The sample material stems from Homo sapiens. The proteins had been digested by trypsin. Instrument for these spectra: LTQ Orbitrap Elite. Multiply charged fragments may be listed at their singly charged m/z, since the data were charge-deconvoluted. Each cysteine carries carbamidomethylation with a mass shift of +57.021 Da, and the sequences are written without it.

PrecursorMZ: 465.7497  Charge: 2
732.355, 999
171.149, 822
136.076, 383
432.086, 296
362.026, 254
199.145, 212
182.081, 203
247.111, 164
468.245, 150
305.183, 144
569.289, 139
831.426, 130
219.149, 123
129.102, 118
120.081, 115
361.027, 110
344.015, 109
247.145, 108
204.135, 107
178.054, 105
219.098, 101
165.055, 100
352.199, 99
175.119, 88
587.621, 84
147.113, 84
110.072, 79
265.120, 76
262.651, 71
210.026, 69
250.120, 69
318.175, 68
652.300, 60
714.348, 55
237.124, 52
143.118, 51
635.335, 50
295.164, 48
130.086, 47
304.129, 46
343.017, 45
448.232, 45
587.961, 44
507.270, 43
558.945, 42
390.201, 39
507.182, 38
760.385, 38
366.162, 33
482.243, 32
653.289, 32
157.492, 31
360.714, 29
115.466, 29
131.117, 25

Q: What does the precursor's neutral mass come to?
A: The expression (m/z − 1.00728) × 2 evaluates to 929.485 Da.

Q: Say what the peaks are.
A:
m/z 147.113: y(1)
m/z 204.135: y(2)
m/z 305.183: y(3)
m/z 468.245: y(4)
m/z 569.289: y(5)
m/z 732.355: y(6)
m/z 831.426: y(7)
m/z 199.145: b(2)
m/z 129.102: y(1)-H2O
m/z 130.086: y(1)-NH3
m/z 714.348: y(6)-H2O
m/z 171.149: a(2)
m/z 237.124: int(YT-CO)
m/z 265.120: int(YT)
m/z 136.076: immonium Y

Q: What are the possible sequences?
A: VVYTYTGK
Estimated confidence: 0.99

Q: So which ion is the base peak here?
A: m/z 732.355 represents y(6), namely the last 6 residues (YTYTGK), charge 1+.

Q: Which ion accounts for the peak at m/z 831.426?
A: You are looking at y(7) at m/z 831.426, which corresponds to the last 7 residues (VYTYTGK), charge 1+.

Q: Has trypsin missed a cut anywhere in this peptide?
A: Count: 0.

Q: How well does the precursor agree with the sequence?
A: From the calculated m/z, 465.7502, an error of -1.1 ppm follows.